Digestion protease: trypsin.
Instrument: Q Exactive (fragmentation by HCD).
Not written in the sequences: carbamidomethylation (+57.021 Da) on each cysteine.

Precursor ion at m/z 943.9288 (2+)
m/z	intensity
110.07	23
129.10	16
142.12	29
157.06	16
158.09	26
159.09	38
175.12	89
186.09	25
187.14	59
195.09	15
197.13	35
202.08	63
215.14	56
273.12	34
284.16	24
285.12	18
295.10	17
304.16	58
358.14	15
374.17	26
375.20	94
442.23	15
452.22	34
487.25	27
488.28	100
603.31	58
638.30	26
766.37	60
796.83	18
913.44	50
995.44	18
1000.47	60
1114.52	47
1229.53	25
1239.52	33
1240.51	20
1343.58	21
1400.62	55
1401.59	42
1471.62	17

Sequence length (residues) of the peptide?
17 residues in total.

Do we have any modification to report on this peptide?
No reportable modification.

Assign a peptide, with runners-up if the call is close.
LTSNAGNDNSFYDLAER
ID confidence: 99%
Close rivals: none close

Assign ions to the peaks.
y4 (488.28), y3 (375.20), y1 (175.12), SN internal (202.08), y6 (766.37), y8 (1000.47), a2 (187.14), y2 (304.16), y5 (603.31), b2 (215.14), y12 (1400.62), y7 (913.44), y9 (1114.52), b2-H2O (197.13), SNA internal (273.12), b5 (487.25), y1-NH3 (158.09), TSNA internal (374.17), NA internal (186.09), y10 (1229.53), b3-H2O (284.16), y11 (1343.58), AGND internal (358.14)

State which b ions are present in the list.
b2 and b5.

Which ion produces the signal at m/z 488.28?
m/z 488.28 represents y4, namely the last 4 residues (LAER), charge 1+.

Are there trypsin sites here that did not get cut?
None.

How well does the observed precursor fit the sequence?
The calculated m/z comes out at 943.9294, for an error of -0.6 ppm.